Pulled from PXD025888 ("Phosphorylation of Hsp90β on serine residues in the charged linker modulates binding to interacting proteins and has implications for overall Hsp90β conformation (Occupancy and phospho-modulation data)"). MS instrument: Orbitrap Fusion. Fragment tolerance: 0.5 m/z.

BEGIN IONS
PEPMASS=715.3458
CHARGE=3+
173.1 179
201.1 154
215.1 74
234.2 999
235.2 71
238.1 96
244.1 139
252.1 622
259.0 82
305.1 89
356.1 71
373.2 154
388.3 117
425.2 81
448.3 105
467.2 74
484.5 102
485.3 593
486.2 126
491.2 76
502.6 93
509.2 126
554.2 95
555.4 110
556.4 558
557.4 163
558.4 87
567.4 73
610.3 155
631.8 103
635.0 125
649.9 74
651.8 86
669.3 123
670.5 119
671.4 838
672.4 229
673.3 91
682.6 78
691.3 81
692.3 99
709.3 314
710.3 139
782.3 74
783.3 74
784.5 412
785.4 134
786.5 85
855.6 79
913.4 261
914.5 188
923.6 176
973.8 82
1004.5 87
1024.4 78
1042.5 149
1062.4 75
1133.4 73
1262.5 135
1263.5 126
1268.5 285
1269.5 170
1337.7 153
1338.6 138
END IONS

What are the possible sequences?
VTK[Label:13C(6)15N(2)]NEEPS[Phospho]EEEIDAPK[Label:13C(6)15N(2)]PK[Label:13C(6)15N(2)] (confidence 99%)

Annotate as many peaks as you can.
173.1 is a2, 201.1 is b2, 234.2 is y2-H2O, 252.1 is y2, 388.3 is y3, 467.2 is y4-H2O, 485.3 is y4, 486.2 is y4 M+1, 556.4 is y5, 557.4 is y5 M+1, 567.4 is b10-H3PO4(2+), 631.8 is b11-H3PO4(2+) or b16(3+), 649.9 is y17-H3PO4(3+), 669.3 is y12-H3PO4(2+), 671.4 is y6, 672.4 is y6 M+1, 691.3 is b6-H2O, 692.3 is b6-NH3, 709.3 is b6, 710.3 is b6 M+1, 784.5 is y7, 785.4 is y7 M+1, 855.6 is y15-H3PO4(2+), 913.4 is y8, 914.5 is y8 M+1, 923.6 is y16-H3PO4(2+), 1004.5 is b9-H3PO4, 1024.4 is y9-H2O, 1042.5 is y9, 1133.4 is b10-H3PO4, 1262.5 is b11-H3PO4, 1263.5 is b11-H3PO4 M+1, 1337.7 is y12-H3PO4